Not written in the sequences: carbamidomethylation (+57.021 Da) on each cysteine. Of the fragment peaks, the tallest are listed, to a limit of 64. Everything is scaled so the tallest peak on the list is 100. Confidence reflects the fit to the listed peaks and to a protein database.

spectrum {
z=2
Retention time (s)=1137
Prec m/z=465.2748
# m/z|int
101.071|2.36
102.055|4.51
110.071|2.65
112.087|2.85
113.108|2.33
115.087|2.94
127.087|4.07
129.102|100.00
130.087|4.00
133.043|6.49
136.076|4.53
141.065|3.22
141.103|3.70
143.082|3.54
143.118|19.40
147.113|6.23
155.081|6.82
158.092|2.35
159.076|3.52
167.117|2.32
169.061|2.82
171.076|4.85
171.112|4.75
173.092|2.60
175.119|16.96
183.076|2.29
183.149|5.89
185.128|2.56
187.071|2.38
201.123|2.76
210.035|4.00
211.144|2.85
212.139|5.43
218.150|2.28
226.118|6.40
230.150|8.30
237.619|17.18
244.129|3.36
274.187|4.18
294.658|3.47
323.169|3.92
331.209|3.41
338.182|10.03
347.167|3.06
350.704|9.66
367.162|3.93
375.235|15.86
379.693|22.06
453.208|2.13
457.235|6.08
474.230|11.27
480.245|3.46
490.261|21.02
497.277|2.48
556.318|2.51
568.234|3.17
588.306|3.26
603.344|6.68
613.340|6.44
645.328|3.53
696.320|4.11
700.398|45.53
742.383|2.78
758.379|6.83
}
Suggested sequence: TKPLN(+0.98)TVR (99%)
Calculated mass: 928.5342 Da
Error: +0.9 ppm
Share of listed intensity explained: 28%
Species: Homo sapiens
Neutral mass: 928.535 Da
Stretches of unproven order: T1-K2
Fragment ions: immonium R-NH3 = 112.087, y1-NH3 = 158.092, y1 = 175.119, b2-H2O = 212.139, b2 = 230.150, y2 = 274.187, y6++ = 350.704, y3 = 375.235, y4 = 490.261, y5 = 603.344, y6 = 700.398

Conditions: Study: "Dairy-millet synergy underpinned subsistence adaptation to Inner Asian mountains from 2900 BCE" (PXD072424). The analysed material came from Homo sapiens. Experimental condition: material: dental calculus; extract: EDTA demineralization, FASP tryptic digest. Proteins were digested with trypsin. The mass spectrometer was Q Exactive HF.